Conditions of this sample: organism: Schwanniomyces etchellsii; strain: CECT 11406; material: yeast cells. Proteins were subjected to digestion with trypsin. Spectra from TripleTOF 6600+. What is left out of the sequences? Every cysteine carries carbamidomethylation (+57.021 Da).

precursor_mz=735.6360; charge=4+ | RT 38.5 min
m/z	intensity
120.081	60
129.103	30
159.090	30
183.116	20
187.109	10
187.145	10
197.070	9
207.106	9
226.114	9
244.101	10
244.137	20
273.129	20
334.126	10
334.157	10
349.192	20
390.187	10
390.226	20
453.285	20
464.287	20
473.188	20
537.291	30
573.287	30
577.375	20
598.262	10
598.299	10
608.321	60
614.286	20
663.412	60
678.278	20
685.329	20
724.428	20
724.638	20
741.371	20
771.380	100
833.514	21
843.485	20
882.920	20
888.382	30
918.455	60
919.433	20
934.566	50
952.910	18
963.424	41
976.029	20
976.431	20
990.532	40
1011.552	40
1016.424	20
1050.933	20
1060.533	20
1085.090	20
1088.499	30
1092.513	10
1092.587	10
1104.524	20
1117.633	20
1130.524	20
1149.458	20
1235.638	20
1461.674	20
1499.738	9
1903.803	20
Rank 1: KQPVPLLGTLESSKEEVDAFYAFWGK (probable)
Formula: C138H207N31O40
Calculated mass: 2938.5117 Da
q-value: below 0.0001
Neutral mass: 2938.515 Da
Labelled peaks:
mz,ion
771.38,y(6)
663.41,b(6)
120.08,b(2)-H2O 2+
608.32,y(5)
918.46,y(7)
934.57,b(9)
1011.55,b(19) 2+
129.10,y(1)-H2O
159.09,imm. W
537.29,y(4)
833.51,b(8)
453.29,b(4)
473.19,int(EEVD)
577.38,int(PVPLLG)
976.03,b(18) 2+
1085.09,b(20) 2+
1104.52,y(9)
1130.52,y(20)-NH3 2+
1461.67,y(12)
187.11,y(2)-NH3
334.16,int(FW)